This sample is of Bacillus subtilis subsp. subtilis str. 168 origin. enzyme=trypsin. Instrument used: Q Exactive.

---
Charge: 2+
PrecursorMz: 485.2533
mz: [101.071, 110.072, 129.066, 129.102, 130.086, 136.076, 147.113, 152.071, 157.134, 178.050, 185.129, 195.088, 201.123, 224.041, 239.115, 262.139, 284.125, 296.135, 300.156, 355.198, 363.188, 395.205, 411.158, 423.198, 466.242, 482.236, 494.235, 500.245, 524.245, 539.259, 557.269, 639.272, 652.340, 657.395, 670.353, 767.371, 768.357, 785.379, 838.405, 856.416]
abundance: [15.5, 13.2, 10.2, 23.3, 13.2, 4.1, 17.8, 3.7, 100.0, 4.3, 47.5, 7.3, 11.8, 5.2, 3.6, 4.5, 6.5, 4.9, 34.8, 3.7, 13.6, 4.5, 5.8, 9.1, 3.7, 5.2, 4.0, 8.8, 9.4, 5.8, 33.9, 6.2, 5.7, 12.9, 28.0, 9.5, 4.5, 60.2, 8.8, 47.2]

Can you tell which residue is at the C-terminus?
K, that is, lysine.

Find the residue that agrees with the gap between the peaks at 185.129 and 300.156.
Subtraction gives 115.027, which matches the residue mass of aspartate (D) (115.027).

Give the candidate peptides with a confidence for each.
LADLGHTDK, probability 99%

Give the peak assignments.
110.072 [Imm-H], 129.102 [y1-18], 130.086 [y1-17], 147.113 [y1], 157.134 [a2], 185.129 [b2], 195.088 [int. GH], 239.115 [int. HT], 262.139 [y2], 296.135 [int. GHT], 300.156 [b3], 363.188 [y3], 423.198 [int. DLGH], 482.236 [y4-18], 500.245 [y4], 539.259 [y5-18], 557.269 [y5], 652.340 [y6-18], 670.353 [y6], 767.371 [y7-18], 768.357 [y7-17], 785.379 [y7], 838.405 [y8-18], 856.416 [y8]

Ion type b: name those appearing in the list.
b2 and b3.